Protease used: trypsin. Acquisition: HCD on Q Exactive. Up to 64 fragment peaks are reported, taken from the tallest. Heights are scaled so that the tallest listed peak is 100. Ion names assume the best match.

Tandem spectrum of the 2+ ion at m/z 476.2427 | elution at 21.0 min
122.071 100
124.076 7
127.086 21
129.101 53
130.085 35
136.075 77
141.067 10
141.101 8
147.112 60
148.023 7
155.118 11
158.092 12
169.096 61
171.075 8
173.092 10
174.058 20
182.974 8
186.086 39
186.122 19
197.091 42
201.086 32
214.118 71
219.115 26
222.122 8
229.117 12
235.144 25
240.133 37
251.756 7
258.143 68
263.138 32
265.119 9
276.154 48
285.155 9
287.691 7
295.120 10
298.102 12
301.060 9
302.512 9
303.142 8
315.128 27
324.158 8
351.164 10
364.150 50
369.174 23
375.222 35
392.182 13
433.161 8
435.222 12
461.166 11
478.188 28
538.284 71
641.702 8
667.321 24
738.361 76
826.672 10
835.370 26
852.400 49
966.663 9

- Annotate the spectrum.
  Y immonium: 136.075
y6: 738.361
y4: 538.284
b2: 214.118
y2-H2O: 258.143
y1: 147.112
y1-H2O: 129.101
int AEY: 364.150
y7: 852.400
y2: 276.154
b2-NH3: 197.091
int NA: 186.086
y3: 375.222
y1-NH3: 130.085
int AE: 201.086
int YV: 263.138
int NAEY: 478.188
int NAE: 315.128
y7-NH3: 835.370
int YV-CO: 235.144
y5: 667.321
a2: 186.122
int EYV: 392.182
int VE: 229.117
int NA-CO: 158.092
int AE-CO: 173.092
b3: 285.155

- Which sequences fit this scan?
  VNAEYVEK (confidence 0.99)